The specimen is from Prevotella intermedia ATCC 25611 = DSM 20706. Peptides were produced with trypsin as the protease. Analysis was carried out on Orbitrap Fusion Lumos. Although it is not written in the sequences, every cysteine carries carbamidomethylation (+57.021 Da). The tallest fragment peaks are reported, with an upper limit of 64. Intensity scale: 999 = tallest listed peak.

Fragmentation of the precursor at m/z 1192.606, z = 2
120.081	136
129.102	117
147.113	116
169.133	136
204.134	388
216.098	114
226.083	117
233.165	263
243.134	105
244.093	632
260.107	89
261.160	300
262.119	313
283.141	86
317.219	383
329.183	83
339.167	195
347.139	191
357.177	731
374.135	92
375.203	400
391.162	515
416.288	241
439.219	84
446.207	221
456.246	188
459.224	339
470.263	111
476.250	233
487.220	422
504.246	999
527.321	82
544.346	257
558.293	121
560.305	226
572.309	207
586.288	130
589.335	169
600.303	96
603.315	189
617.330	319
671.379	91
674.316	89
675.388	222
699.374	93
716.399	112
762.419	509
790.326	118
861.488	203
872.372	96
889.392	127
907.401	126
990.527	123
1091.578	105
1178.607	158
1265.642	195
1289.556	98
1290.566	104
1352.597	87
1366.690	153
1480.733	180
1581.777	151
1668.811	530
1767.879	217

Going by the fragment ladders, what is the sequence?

Neutral mass 2383.197 Da (precursor m/z 1192.606, 2+).

y ions read from the C-terminal end; the starting point is water plus a proton (19.018):
y1 147.113: +128.095 = K
y2 204.134: +57.021 = G
y3 317.219: +113.085 = L/I
y4 416.288: +99.069 = V
y5 544.346: +128.058 = Q
y6 675.388: +131.042 = M
y7 762.419: +87.031 = S
y8 861.488: +99.069 = V
y9 990.527: +129.039 = E
y10 1091.578: +101.051 = T
y11 1178.607: +87.029 = S
y12 1265.642: +87.035 = S
y13 1366.690: +101.048 = T
y14 1480.733: +114.043 = N
y15 1581.777: +101.044 = T
y16 1668.811: +87.034 = S
y17 1767.879: +99.068 = V
The last y ion falls 616.33 short of MH+, which corresponds to a gap that this step does not resolve

The b series is read from the N-terminus and starts from a proton (1.007):
b2 261.160: +260.153 = possibly F + L/I
b3 375.203: +114.043 = N
b4 504.246: +129.043 = E
b5 617.330: +113.084 = L/I
b6 716.399: +99.069 = V

So far the sequence reads {260.153}NELVSTNTSSTEVSMQVLGK, with masses in place of the unread parts. Each L may be isoleucine.

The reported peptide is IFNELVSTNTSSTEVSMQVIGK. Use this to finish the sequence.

The gap of 260.153 is IF, calculated 260.152.
Peptide mass: 2383.194 Da (calculated).

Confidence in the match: 99%
Peak assignments: 120.081 -> imm(F) | 129.102 -> y1-H2O+ | 147.113 -> y1+ | 204.134 -> y2+ | 216.098 -> int(TN) | 226.083 -> int(NE-H2O) | 233.165 -> a2+ | 243.134 -> int(EL) | 244.093 -> int(NE) | 260.107 -> int(MQ) | 261.160 -> b2+ | 262.119 -> int(FN) | 317.219 -> y3+ | 339.167 -> int(NEL-H2O) | 347.139 -> int(SMQ) | 357.177 -> int(NEL) | 375.203 -> b3+ | 391.162 -> int(FNE) | 416.288 -> y4+ | 446.207 -> int(VSMQ) | 456.246 -> int(NELV) | 476.250 -> a4+ | 487.220 -> b4-NH3+ | 504.246 -> b4+ | 527.321 -> y5-NH3+ | 544.346 -> y5+ | 589.335 -> a5+ | 600.303 -> b5-NH3+ | 617.330 -> b5+ | 675.388 -> y6+ | 699.374 -> b6-NH3+ | 716.399 -> b6+ | 762.419 -> y7+ | 861.488 -> y8+ | 990.527 -> y9+ | 1091.578 -> y10+ | 1178.607 -> y11+ | 1265.642 -> y12+ | 1366.690 -> y13+ | 1480.733 -> y14+ | 1581.777 -> y15+ | 1668.811 -> y16+ | 1767.879 -> y17+